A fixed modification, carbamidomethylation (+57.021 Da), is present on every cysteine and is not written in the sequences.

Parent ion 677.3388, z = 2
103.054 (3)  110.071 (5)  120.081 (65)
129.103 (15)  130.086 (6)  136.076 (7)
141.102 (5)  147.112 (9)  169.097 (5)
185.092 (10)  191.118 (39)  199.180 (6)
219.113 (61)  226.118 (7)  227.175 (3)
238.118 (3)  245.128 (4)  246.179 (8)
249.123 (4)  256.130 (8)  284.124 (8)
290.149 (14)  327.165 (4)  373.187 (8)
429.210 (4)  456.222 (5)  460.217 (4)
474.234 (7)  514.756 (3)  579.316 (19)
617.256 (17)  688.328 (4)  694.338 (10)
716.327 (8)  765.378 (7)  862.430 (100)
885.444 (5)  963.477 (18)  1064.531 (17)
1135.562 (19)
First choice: FAATTPADGFEVK - confident, 99%
Modifications: none; Chemical formula: C62H92N14O20; Precursor mass error: +1.3 ppm; Matched intensity: 82%; Backbone bonds with an ion: 9 of 12; Observed mass: 1352.663 Da
Peaks accounted for:
Imm-F	120.081
y1-18	129.103
y1-17	130.086
internal PA-28	141.102
y1	147.112
internal PA	169.097
a2	191.118
b2	219.113
y2	246.179
internal PAD	284.124
b3	290.149
b4-18	373.187
b5-18	474.234
y5	579.316
internal PADGFE	617.256
y6	694.338
y7	765.378
y8	862.430
y9	963.477
y10	1064.531
y11	1135.562

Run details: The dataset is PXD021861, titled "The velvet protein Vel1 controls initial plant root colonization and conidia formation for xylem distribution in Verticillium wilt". The sample is from Verticillium dahliae JR2. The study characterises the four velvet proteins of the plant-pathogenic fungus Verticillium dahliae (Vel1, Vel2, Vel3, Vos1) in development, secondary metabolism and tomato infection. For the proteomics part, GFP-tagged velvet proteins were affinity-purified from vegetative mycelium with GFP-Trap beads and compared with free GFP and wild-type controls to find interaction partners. For digestion, trypsin was used. What were the spectra measured on? Q Exactive HF. Peaks come from MaxQuant's processed lists, in which most multiply charged fragments are given as 1+.